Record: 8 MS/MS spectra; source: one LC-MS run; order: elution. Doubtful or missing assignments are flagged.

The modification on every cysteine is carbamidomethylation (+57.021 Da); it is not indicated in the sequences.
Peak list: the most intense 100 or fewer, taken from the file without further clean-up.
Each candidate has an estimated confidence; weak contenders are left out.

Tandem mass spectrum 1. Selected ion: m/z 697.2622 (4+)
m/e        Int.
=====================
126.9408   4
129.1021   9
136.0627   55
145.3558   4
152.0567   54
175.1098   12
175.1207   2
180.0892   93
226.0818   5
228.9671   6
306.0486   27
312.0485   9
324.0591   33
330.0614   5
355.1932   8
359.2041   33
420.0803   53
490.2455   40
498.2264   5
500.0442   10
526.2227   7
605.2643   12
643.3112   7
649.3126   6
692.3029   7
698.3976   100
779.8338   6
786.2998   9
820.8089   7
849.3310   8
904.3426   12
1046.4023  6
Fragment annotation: 175.1207 y1, 359.2041 y3, 490.2455 y4, 605.2643 y5, 692.3029 y6, 526.2227 b5, 1046.4023 b11, 786.2998 b16++, 820.8089 b17-H3PO4++, 849.3310 b18-H3PO4++
Peptide candidates: {"SSDVHSSGSSDAHMDAS(ph)GPSDSDMPSR": "35%", "SSDVHSSGSSDAHMDASGPS(ph)DSDMPSR": "15%", "SSDVHSSGS(ph)SDAHMDASGPSDSDMPSR": "5%", "SSDVHSSGSS(ph)DAHMDASGPSDSDMPSR": "5%"}
Same sequence; the site is what is uncertain.

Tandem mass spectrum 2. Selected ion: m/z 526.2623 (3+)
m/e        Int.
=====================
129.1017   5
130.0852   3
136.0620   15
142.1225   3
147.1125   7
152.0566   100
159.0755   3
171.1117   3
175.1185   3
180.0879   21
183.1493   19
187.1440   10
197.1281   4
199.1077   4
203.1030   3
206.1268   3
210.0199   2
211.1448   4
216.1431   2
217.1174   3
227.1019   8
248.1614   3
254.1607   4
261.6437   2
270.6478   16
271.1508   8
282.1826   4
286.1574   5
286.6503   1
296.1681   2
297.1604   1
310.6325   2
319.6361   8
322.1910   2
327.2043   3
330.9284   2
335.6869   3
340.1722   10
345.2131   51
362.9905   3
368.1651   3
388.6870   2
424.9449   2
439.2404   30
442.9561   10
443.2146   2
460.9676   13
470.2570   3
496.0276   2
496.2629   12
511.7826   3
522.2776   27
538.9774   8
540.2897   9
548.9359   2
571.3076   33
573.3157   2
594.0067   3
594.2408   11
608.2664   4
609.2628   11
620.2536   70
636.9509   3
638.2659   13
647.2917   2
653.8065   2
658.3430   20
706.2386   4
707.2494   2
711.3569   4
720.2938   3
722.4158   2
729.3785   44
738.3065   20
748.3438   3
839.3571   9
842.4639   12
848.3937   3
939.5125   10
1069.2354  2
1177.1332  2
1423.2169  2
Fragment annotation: 147.1125 y1, 248.1614 y2, 345.2131 y3, 571.3076 y5, 286.1574 y5++, 658.3430 y6, 729.3785 y7, 842.4639 y8, 939.5125 y9, 470.2570 y9++, 638.2659 b5, 319.6361 b5++, 368.1651 b6++, 848.3937 b7, 129.1017 y1-H2O, 130.0852 y1-NH3, 327.2043 y3-H2O, 711.3569 y7-H2O, 511.7826 y10-H2O++, 340.1722 b3-H3PO4, 439.2404 b4-H3PO4, 540.2897 b5-H3PO4, 620.2536 b5-H2O, 270.6478 b5-H3PO4++, 310.6325 b5-H2O++, 608.2664 b11-NH3++, 159.0755 int AS, 171.1117 int TP-CO, 183.1493 int PL-CO, 199.1077 int TP, 211.1448 int PL, 227.1019 int PE, 282.1826 int PLA, 271.1508 b5-H3PO4++ 13C
Peptide candidates: {"RNS(ph)VTPLASPEPTK": "98%"}

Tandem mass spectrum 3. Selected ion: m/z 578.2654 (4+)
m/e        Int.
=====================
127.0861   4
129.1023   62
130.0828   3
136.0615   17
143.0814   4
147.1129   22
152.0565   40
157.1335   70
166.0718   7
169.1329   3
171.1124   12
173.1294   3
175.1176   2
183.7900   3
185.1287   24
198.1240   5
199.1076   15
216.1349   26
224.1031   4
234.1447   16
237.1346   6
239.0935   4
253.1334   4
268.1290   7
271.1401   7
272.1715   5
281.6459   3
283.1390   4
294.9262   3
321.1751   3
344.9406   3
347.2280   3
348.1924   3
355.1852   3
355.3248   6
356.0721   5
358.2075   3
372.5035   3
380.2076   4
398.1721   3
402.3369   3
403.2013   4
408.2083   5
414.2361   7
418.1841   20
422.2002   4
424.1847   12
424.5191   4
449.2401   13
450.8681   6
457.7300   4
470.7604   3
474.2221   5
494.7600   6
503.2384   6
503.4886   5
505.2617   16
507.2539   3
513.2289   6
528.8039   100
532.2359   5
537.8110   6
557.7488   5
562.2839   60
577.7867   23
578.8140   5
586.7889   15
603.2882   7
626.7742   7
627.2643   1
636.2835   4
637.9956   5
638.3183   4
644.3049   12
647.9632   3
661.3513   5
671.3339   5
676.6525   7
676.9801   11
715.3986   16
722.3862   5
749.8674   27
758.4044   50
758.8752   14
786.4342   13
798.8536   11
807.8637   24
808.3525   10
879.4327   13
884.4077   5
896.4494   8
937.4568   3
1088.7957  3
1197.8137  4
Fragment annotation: 147.1129 y1, 234.1447 y2, 321.1751 y3, 408.2083 y4, 505.2617 y5, 253.1334 y5++, 562.2839 y6, 281.6459 y6++, 661.3513 y7, 758.4044 y8, 532.2359 y20++++, 185.1287 b2, 129.1023 y1-H2O, 216.1349 y2-H2O, 457.7300 y10-H3PO4++, 807.8637 y16-H3PO4++, 157.1335 a2, 414.2361 int PTSK
Peptide candidates: {"ALPTSKPEGS(ph)LHSS(ph)PVGPSSSK": "55%", "ALPTSKPEGSLHS(ph)S(ph)PVGPSSSK": "20%", "ALPTSKPEGS(ph)LHS(ph)SPVGPSSSK": "15%", "ALPTS(ph)KPEGSLHSS(ph)PVGPSSSK": "5%"}
Same sequence; the site is what is uncertain.

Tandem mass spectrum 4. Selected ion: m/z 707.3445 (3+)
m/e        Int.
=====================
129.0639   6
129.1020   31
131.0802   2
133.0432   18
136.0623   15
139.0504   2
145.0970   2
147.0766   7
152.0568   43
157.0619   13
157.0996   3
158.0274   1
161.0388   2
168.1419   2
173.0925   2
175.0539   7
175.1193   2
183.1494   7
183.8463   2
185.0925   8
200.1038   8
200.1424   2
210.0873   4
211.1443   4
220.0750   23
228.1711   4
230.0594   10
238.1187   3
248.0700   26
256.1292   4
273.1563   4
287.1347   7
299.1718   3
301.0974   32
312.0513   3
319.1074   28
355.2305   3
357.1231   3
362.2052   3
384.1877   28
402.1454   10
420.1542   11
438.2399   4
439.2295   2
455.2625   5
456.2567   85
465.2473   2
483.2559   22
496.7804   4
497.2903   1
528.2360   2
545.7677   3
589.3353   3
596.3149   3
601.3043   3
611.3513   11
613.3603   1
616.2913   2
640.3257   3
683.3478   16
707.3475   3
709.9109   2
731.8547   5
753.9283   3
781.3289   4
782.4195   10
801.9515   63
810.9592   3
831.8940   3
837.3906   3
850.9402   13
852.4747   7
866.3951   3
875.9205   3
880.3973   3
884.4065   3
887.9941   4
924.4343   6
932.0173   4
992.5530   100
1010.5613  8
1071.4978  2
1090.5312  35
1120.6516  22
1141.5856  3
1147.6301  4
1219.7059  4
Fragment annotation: 175.1193 y1, 456.2567 y4, 781.3289 y7, 880.3973 y8, 1090.5312 y10, 545.7677 y10++, 850.9402 y16++, 248.0700 b2, 319.1074 b3, 420.1542 b4, 439.2295 y4-NH3, 596.3149 y6-H3PO4, 683.3478 y7-H3PO4, 782.4195 y8-H3PO4, 992.5530 y10-H3PO4, 496.7804 y10-H3PO4++, 1120.6516 y11-H3PO4, 601.3043 y11-NH3++, 1219.7059 y12-H3PO4, 709.9109 y14-H3PO4++, 801.9515 y16-H3PO4++, 852.4747 y17-H3PO4++, 887.9941 y18-H3PO4++, 230.0594 b2-H2O, 301.0974 b3-H2O, 402.1454 b4-H2O, 133.0432 a1, 220.0750 a2, 707.3475 precursor+++, 145.0970 int AT-CO, 173.0925 int AT, 183.1494 int PI-CO, 185.0925 int PS, 200.1038 int AQ, 211.1443 int PI, 228.1711 int VK, 238.1187 int PSA-H2O, 256.1292 int PSA, 287.1347 int SAQ, 299.1718 int AQV, 384.1877 int PSAQ, 483.2559 int PSAQV, 611.3513 int PSAQVK
Peptide candidates: {"CSATPSAQVKPIVSAS(ph)PPSR": "90%", "CSATPSAQVKPIVS(ph)ASPPSR": "5%"}
Same sequence; the site is what is uncertain.

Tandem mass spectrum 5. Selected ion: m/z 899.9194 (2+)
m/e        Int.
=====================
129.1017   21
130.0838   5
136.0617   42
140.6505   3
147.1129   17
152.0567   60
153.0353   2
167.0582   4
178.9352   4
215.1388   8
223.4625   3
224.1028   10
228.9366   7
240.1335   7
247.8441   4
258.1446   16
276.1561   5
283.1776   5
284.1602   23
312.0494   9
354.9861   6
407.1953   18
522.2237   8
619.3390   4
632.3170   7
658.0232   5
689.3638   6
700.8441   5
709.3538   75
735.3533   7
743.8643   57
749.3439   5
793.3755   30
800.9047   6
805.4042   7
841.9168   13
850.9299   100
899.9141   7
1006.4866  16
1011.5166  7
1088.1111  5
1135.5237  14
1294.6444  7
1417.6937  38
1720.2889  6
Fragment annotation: 147.1129 y1, 276.1561 y2, 407.1953 y3, 522.2237 y4, 793.3755 y7, 1006.4866 y9, 1135.5237 y10, 632.3170 y11++, 1417.6937 y13, 709.3538 y13++, 215.1388 b2, 129.1017 y1-H2O, 130.0838 y1-NH3, 258.1446 y2-H2O, 700.8441 y13-NH3++, 743.8643 y14-H3PO4++, 284.1602 b3-H3PO4, 850.9299 precursor-H3PO4++, 899.9141 precursor++, 283.1776 int PGK
Peptide candidates: {"TLS(ph)PGKENVSALDMEK": "99%"}

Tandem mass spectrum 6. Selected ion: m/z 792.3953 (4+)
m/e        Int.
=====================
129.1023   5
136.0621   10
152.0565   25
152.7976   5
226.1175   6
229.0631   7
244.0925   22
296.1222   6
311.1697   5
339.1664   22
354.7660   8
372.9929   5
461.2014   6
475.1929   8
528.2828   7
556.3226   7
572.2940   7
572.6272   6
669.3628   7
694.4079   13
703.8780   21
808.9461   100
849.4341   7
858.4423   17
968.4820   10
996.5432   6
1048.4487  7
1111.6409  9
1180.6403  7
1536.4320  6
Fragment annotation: 1111.6409 y9, 556.3226 y9++, 669.3628 y11++, 572.2940 y14+++, 244.0925 b2, 129.1023 y1-H2O, 703.8780 y12-H3PO4++, 808.9461 y14-H3PO4++, 849.4341 y14-NH3++, 339.1664 b3-H2O, 226.1175 int QP, 572.6272 y14+++ 13C
Peptide candidates: {"ENLQPQSSGVQGQVPIS(ph)PEPLQRPEMLK": "60%"}

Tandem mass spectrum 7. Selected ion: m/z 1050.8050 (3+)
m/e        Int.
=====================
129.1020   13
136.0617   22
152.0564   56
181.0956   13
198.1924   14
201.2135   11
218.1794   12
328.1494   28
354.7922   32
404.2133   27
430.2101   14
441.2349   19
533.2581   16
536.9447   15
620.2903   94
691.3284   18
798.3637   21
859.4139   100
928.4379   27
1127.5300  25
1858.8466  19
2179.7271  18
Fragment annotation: 404.2133 y4, 533.2581 y5, 620.2903 y6, 691.3284 y7, 859.4139 y9, 430.2101 y9++, 1127.5300 b11, 129.1020 y1-H2O, 928.4379 y10-H3PO4, 328.1494 int PTE, 441.2349 int LPTE
Peptide candidates: {"VEGSPTEEANLPTELQDNSLS(ph)PAASEAGEK": "55%"}

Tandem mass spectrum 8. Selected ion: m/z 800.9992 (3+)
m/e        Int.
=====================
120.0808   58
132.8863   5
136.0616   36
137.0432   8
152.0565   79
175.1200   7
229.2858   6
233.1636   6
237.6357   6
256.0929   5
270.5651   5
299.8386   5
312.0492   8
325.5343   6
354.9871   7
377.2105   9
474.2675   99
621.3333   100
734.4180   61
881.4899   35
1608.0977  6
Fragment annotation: 175.1200 y1, 377.2105 y3, 474.2675 y4, 237.6357 y4++, 621.3333 y5, 734.4180 y6, 881.4899 y7, 120.0808 F immonium
Peptide candidates: {"ESTDGSTNSNSS(ph)DGTFIFPTTR": "25%", "ESTDGSTNSNS(ph)SDGTFIFPTTR": "15%", "ESTDGS(ph)TNSNSSDGTFIFPTTR": "10%", "ES(ph)TDGSTNSNSSDGTFIFPTTR": "10%"}
Same sequence; the site is what is uncertain.

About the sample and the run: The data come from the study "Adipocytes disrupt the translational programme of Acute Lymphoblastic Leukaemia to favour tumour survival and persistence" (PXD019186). The material is from Homo sapiens. Experimental condition: strain: Nalm-6; material: leukaemia cells isolated from co-culture; health: acute lymphoblastic leukaemia; medium: RPMI 1640 with 10% FBS; extract: phosphopeptides (TiO2 enrichment). Enzyme: trypsin. The mass spectrometer used for acquisition was Q Exactive.